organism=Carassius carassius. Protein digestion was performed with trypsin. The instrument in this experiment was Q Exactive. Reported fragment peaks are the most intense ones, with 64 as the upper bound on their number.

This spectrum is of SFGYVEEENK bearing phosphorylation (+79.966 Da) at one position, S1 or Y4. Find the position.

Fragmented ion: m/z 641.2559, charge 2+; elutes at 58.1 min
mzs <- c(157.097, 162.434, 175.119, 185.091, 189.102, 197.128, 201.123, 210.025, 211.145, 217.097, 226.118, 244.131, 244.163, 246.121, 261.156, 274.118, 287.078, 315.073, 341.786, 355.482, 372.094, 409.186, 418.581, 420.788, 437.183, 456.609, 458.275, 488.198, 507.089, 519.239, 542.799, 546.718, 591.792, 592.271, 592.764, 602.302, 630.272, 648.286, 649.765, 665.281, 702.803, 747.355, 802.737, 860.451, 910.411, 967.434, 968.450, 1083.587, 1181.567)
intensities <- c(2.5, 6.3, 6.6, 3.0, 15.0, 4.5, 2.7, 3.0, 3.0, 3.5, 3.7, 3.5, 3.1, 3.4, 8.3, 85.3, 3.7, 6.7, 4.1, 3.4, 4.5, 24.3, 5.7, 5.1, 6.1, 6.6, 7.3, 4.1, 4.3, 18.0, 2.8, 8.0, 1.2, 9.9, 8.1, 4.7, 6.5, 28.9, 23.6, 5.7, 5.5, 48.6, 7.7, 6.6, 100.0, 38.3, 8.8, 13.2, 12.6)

Answer: S1 (S(ph)FGYVEEENK). When tested against b2 at 315.073, y7 at 910.411 and y8 at 967.434, the placement at S1 holds and the placement at Y4 does not.

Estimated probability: 99%
What each peak is: 217.097 b2-H3PO4; 244.131 y2-NH3; 261.156 y2; 274.118 b3-H3PO4; 287.078 a2; 315.073 b2; 372.094 b3; 437.183 b4-H3PO4; 519.239 y4; 592.271 precursor-H3PO4²⁺; 630.272 y5-H2O; 648.286 y5; 665.281 b6-H3PO4; 747.355 y6; 910.411 y7; 967.434 y8